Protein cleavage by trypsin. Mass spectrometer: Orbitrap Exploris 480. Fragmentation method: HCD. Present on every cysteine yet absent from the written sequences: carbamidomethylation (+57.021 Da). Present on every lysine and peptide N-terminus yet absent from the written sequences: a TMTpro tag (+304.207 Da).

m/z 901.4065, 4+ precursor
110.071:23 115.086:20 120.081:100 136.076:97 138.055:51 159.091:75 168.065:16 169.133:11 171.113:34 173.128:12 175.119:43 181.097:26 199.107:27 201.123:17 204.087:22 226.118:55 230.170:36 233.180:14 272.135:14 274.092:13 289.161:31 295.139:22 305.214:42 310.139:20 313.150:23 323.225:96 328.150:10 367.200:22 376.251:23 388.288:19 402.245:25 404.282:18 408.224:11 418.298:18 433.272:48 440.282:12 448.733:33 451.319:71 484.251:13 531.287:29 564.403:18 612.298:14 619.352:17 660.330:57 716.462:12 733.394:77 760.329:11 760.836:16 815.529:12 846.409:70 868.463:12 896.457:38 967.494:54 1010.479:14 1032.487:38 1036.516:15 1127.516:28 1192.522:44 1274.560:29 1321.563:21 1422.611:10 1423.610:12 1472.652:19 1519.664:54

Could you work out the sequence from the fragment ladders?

For the precursor at m/z 901.4065 in charge state 4+, the neutral mass is 3601.597 Da.

With water plus a proton (19.018) as the starting point, the y ladder from the C-terminus reads:
y1 175.119: +156.101 = R
y2 289.161: +114.042 = N
y3 402.245: +113.084 = L/I
y4 531.287: +129.042 = E
y5 660.330: +129.043 = E
y6 846.409: +186.079 = W
y7 1032.487: +186.078 = W
y8 1192.522: +160.035 = C(+57.02)
y9 1321.563: +129.041 = E
y10 1422.611: +101.048 = T
y11 1519.664: +97.053 = P
Subtracting the last y ion from MH+: 2082.94 = a gap (residues unknown)

Reading from the N-terminal end, the b series starts at a proton (1.007):
b1 433.272: +432.265 = Q with the terminal +304.21
b2 619.352: +186.080 = W
b3 733.394: +114.042 = N
b4 896.457: +163.063 = Y
b5 967.494: +71.037 = A
b6 1127.516: +160.022 = C(+57.02)
b7 1274.560: +147.044 = M(+15.99)
b9 1472.652: +198.092 = a gap (could be P + T, in either order)

Across the two ladders, b 1472.652 to the complement of y 1519.664: 611.30 = a gap (residues unknown)

Result: QWNYACM(ox)[gap 198.092][gap 611.30]PTECWWEELNR, incomplete where a mass is shown. Mass does not tell L from I, so L stands for either.

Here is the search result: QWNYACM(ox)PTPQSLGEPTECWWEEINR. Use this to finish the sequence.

198.092 Da is PT, whose residues add up to 198.100.
611.30 Da is PQSLGE, whose residues add up to 611.291.
Peptide mass: 3601.603 Da (calculated).

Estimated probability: 0.99
Fragment annotation: imm. Y = 136.08 | imm. W = 159.09 | LG internal = 171.11 | SL-CO internal = 173.13 | y1 = 175.12 | PT-H2O internal = 181.10 | PT internal = 199.11 | SL internal = 201.12 | PQ internal = 226.12 | y2-NH3 = 272.14 | y2 = 289.16 | PQS-H2O internal = 295.14 | whole tag = 305.21 | EPT-H2O internal = 310.14 | PQS internal = 313.15 | EPT internal = 328.15 | y3 = 402.25 | b1 = 433.27 | y4 = 531.29 | PQSLGE internal = 612.30 | b2 = 619.35 | y5 = 660.33 | b3 = 733.39 | y11++ = 760.33 | y11++ M+1 = 760.84 | y6 = 846.41 | a4 = 868.46 | b4 = 896.46 | b5 = 967.49 | y7 = 1032.49 | b6 = 1127.52 | y8 = 1192.52 | b7 = 1274.56 | y9 = 1321.56 | y10 = 1422.61 | y10 M+1 = 1423.61 | b9 = 1472.65 | y11 = 1519.66